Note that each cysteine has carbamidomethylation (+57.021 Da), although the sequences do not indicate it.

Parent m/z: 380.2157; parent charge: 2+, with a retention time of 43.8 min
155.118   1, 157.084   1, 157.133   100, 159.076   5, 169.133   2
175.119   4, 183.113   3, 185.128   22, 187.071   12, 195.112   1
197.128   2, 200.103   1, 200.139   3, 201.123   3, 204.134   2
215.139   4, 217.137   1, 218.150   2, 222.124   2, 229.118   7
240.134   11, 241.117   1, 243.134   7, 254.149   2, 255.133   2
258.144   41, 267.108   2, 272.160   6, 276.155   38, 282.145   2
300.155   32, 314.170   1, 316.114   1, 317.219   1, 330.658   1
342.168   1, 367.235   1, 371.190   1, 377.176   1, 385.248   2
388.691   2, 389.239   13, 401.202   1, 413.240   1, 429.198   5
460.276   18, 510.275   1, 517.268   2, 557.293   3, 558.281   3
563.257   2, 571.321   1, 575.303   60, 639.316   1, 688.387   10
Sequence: ALDAIEK
Match probability: 80%
Next best: ALDALEK - 20%
Measured neutral mass: 758.417 Da
Ion assignments, taking the likeliest candidate: a2 = 157.133, int. DA-CO = 159.076, b2 = 185.128, int. DA = 187.071, int. LD-CO = 201.123, int. IE-CO = 215.139, int. LD = 229.118, int. IE = 243.134, y2-H2O = 258.144, a3 = 272.160, y2 = 276.155, b3-H2O = 282.145, b3 = 300.155, int. AIE = 314.170, b4 = 371.190, y3 = 389.239, int. LDAI = 413.240, int. DAIE = 429.198, y4 = 460.276, y5-H2O = 557.293, y5-NH3 = 558.281, y5 = 575.303, y6 = 688.387

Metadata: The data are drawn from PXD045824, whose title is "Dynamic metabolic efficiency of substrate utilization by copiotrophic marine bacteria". Species listed for the study: Alteromonas macleodii and Ruegeria pomeroyi DSS-3. Experimental condition: strain: DSS-3; material: cells; medium: acetate. Enzymatic digestion was performed using trypsin. The spectra were recorded on Orbitrap Fusion.